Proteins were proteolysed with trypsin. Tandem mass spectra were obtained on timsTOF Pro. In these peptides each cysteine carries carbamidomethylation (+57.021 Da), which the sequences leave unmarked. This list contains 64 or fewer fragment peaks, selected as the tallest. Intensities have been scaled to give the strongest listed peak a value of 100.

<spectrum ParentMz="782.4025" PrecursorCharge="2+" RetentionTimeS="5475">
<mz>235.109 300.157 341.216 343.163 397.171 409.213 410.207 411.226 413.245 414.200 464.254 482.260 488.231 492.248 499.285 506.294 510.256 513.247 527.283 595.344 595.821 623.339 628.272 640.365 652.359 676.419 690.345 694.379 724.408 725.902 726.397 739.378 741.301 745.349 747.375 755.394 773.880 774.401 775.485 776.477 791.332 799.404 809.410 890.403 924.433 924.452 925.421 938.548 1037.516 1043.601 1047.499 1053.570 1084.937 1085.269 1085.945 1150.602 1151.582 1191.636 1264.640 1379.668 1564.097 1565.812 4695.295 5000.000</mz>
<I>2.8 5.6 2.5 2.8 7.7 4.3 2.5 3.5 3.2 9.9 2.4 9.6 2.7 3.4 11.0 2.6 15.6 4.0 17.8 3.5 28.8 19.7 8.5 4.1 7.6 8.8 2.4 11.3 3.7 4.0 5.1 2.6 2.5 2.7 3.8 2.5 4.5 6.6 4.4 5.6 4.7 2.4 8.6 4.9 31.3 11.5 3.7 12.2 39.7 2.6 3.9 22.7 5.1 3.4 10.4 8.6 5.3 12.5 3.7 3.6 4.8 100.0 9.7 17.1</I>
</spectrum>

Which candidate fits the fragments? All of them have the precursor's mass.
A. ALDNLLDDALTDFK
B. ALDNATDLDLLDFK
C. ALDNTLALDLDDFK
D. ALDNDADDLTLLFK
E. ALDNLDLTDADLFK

ALDNLLDDALTDFK, labeled A.

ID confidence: high
Annotation: 300.16 b3, 341.22 internal-NLL, 343.16 internal-LDN, 397.17 b4-NH3, 409.21 y3, 414.20 b4, 492.25 y4-H2O, 499.29 a5, 510.26 y4, 527.28 b5, 623.34 y5, 640.37 b6, 690.35 y12^2+, 694.38 y6, 755.39 b7, 773.88 prec-NH3^2+, 809.41 y7, 924.43 y8, 1037.52 y9, 1150.60 y10, 1264.64 y11, 1379.67 y12